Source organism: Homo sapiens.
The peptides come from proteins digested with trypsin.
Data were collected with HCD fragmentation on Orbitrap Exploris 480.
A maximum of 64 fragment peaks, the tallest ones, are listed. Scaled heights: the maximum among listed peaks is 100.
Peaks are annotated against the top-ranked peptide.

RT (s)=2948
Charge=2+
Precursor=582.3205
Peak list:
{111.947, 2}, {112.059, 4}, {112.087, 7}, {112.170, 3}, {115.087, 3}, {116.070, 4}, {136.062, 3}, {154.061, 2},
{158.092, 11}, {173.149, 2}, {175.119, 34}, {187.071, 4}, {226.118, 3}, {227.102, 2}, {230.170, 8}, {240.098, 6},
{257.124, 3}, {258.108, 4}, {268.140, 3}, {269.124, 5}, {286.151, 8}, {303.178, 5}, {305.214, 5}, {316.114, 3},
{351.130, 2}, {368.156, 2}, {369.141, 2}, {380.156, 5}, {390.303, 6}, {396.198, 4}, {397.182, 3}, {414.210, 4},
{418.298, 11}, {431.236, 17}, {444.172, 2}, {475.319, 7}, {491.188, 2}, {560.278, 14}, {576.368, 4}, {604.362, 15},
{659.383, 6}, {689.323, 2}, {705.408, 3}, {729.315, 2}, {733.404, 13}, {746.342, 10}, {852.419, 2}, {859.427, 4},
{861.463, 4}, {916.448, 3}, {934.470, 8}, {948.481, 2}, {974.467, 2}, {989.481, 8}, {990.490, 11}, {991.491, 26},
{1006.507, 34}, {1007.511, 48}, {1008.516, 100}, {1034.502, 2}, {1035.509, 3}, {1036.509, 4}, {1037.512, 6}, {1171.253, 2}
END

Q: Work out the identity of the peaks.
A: 175.12: y1; 303.18: y2; 431.24: y3; 560.28: y4; 689.32: y5; 746.34: y6; 418.30: b1; 475.32: b2; 604.36: b3; 733.40: b4; 861.46: b5; 158.09: y1-17; 286.15: y2-17; 414.21: y3-17; 729.32: y6-17; 390.30: a1; 576.37: a3; 705.41: a4; 316.11: internal GEE; 444.17: internal GEEQ; 112.09: immonium R-17; 305.21: tag ion

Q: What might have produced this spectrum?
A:
  [+304.2071]-LGEEQQR, probability 99%